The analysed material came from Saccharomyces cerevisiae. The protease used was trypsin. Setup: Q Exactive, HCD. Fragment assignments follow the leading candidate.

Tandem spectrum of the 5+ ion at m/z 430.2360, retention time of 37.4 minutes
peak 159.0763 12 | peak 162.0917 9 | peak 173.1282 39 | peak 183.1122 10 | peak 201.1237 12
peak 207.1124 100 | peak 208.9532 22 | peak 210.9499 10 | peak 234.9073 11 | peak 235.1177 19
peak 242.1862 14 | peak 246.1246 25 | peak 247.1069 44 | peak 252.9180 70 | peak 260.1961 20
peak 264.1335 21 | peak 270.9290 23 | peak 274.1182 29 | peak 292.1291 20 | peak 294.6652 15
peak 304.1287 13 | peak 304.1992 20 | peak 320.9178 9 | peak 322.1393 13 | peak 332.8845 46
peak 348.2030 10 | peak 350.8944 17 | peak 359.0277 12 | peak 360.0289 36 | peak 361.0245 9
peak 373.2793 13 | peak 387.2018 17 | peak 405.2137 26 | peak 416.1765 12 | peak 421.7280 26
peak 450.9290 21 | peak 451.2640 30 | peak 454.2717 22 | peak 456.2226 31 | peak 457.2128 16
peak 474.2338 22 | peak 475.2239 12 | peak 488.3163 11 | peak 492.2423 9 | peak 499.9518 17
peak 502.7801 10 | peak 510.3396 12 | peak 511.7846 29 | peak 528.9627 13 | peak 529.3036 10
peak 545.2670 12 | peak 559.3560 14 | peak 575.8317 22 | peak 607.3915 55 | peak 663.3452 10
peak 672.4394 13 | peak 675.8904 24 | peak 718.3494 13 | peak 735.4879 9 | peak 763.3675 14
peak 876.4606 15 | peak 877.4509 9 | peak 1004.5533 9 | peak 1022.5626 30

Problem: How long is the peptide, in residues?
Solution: Residues: 19.

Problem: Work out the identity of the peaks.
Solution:
260.20 y2 +LK
373.28 y3 +L
510.34 y4 +H
607.39 y5 +P
304.20 y5²⁺
735.49 y6 +K
454.27 y8²⁺ +GD
1022.56 y9 +N[+0.9840]
511.78 y9²⁺
575.83 y10²⁺ +K
675.89 y12²⁺ +SL
450.93 y12³⁺
499.95 y13³⁺ +F
528.96 y14³⁺ +S
292.13 b2 +QY
405.21 b3 +L
492.24 b4 +S
242.19 y2-H2O
1004.55 y9-H2O
502.78 y9-H2O²⁺
274.12 b2-H2O
387.20 b3-H2O
474.23 b4-H2O
545.27 b5-H2O
264.13 a2
304.13 int. SFS-H2O
322.14 int. SFS
348.20 int. PHL
416.18 int. KN[+0.9840]GD
451.26 y12³⁺+i

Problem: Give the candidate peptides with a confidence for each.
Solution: QYLSASFSLKN[+0.9840]GDKPHLLK
Estimated probability: 99%

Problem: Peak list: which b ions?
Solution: b2, b3 and b4.

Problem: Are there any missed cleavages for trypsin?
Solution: Missed cleavages: 1; C-terminal to K10.

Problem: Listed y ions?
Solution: y2, y3, y4, y5, y6, y8, y9, y10, y12, y13 and y14.

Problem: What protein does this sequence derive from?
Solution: Large ribosomal subunit protein eL6B (RPL6B, P05739), residues 157 to 175.